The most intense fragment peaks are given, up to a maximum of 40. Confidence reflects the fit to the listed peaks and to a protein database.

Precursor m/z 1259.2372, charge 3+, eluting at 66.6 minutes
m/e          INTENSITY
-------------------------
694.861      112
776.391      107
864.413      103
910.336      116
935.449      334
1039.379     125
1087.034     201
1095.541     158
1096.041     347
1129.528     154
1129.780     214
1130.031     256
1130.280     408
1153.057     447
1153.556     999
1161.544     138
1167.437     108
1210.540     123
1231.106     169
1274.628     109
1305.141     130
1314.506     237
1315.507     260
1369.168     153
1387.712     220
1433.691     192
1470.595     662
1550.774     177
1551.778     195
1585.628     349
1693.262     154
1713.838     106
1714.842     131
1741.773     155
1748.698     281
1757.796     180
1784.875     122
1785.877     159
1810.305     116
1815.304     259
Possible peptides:
  RHPYFYAPELLYYANKYN[Deamidated]GVFQEC[Carbamidomethyl]C[Carbamidomethyl]QAEDK picked at isotope +1, probability 85%
  other, probability 15%
Monoisotopic mass: 3773.6919 Da | Explained intensity: 70% | Cleavages seen: 15 of 29 | Organism: Bos taurus | Neutral mass: 3774.690 Da (M+1 peak) | Residues whose order the peaks leave open: R1-Y6, P8-E9, N15-K16, G19-V20, C24-K30
Fragment assignments: 910.336 is y7+; 1039.379 is y8+; 1167.437 is y9+; 1314.506 is y10+; 1470.595 is y12+; 1585.628 is y13+; 1748.698 is y14+; 864.413 is b6+; 935.449 is b7+; 1161.544 is b9+; 1274.628 is b10+; 1387.712 is b11+; 1550.774 is b12+; 1713.838 is b13+; 1784.875 is b14+; 1095.541 is b17++; 1153.057 is b18++; 1231.106 is b20++; 1087.034 is b17-NH3++; 1096.041 is b17++ iso1; 1153.556 is b18++ iso1; 1315.507 is y10+ iso1; 1551.778 is b12+ iso1; 1714.842 is b13+ iso1; 1785.877 is b14+ iso1

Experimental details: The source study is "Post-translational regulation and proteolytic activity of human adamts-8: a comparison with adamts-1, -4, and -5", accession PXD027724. Taxonomy: Homo sapiens. Recorded for this sample: material: recombinant osteopontin in vitro digest; treatment: ADAMTS8 digestion. Proteins were proteolysed with trypsin. Recorded with CID fragmentation (instrument: Orbitrap Fusion Lumos).